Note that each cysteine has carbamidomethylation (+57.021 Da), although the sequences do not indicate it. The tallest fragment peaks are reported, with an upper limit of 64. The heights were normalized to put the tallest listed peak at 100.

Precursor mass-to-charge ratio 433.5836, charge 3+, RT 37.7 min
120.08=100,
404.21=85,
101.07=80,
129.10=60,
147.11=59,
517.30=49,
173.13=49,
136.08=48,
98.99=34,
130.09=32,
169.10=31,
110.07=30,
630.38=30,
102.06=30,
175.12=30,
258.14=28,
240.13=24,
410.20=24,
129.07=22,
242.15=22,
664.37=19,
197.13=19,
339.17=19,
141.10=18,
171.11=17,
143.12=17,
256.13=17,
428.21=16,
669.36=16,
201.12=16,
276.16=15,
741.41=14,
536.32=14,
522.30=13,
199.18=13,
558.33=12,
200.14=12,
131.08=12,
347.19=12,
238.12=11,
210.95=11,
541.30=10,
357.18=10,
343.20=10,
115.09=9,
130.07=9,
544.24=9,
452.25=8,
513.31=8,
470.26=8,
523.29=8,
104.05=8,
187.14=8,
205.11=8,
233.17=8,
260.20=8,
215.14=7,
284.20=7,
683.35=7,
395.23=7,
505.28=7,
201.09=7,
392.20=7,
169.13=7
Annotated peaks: 147.11 is y1 +K, 276.16 is y2 +E, 347.19 is y3 +A, 404.21 is y4 +G, 517.30 is y5 +L, 630.38 is y6 +I, 169.10 is b2 +AP, 240.13 is b3 +A, 428.21 is b5 +ST, 541.30 is b6 +I, 669.36 is b7 +Q, 129.10 is y1-H2O, 130.09 is y1-NH3, 258.14 is y2-H2O, 741.41 is y7-NH3, 410.20 is b5-H2O, 523.29 is b6-H2O, 141.10 is a2, 513.31 is a6, 238.12 is internal PAS-H2O, 242.15 is internal LGA, 256.13 is internal PAS, 284.20 is internal ILG, 343.20 is internal TIQ, 357.18 is internal PAST, 470.26 is internal PASTI, 101.07 is imm(Q), 102.06 is imm(E)
Top candidate: APASTIQILGAEK (prob. 99%)
Explained intensity: 54% | Bond coverage: 10 of 12 | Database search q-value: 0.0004

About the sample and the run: Protease: trypsin. Fragment ions were generated by HCD.